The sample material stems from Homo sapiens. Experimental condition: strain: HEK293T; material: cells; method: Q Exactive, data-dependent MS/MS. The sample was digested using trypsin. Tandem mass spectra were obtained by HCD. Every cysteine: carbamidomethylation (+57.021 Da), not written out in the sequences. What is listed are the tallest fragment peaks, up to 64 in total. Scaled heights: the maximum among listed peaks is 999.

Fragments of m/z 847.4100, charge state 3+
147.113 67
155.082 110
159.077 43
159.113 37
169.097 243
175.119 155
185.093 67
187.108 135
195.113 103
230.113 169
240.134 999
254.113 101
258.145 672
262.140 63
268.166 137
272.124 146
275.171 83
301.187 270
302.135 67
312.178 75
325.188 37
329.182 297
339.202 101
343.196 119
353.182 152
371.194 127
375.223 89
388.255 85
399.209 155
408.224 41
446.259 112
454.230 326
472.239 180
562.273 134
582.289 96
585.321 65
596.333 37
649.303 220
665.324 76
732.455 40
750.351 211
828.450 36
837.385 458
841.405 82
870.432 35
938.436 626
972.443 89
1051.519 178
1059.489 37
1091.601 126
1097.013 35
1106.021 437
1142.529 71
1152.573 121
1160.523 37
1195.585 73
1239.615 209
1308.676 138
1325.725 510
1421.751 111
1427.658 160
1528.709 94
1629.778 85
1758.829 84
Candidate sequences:
1. VSAAPGLADQTTGMSTLTSTSYSHR at M+1 (prob. 0.90)
Bond coverage: 16 of 24 | From protein: Centrosome-associated protein ALMS1 (ALMS1, Q8TCU4) | Residues: 601-625 | Protein's organism: Homo sapiens | Measured neutral mass: 2539.208 Da (M+1 peak) | Order taken from the database: V1-S2, P5-L7, A8-T11, G13-S15
Peak annotations:
| m/z | ion |
|---|---|
| 175.119 | y1 |
| 312.178 | y2 |
| 399.209 | y3 |
| 562.273 | y4 |
| 649.303 | y5 |
| 750.351 | y6 |
| 837.385 | y7 |
| 938.436 | y8 |
| 1051.519 | y9 |
| 1152.573 | y10 |
| 1427.658 | y13 |
| 1528.709 | y14 |
| 972.443 | y18^2 |
| 1106.021 | y21^2 |
| 187.108 | b2 |
| 258.145 | b3 |
| 329.182 | b4 |
| 1097.013 | y21-H2O^2 |
| 169.097 | b2-H2O |
| 240.134 | b3-H2O |
| 408.224 | b5-H2O |
| 159.113 | a2 |
| 301.187 | a4 |
| 841.405 | precursor-NH3^3 |
| 155.082 | int. PG |
| 159.077 | int. SA |
| 230.113 | int. QT |
| 268.166 | int. PGL |
| 339.202 | int. APGL |
| 454.230 | int. PGLAD |
| 582.289 | int. PGLADQ |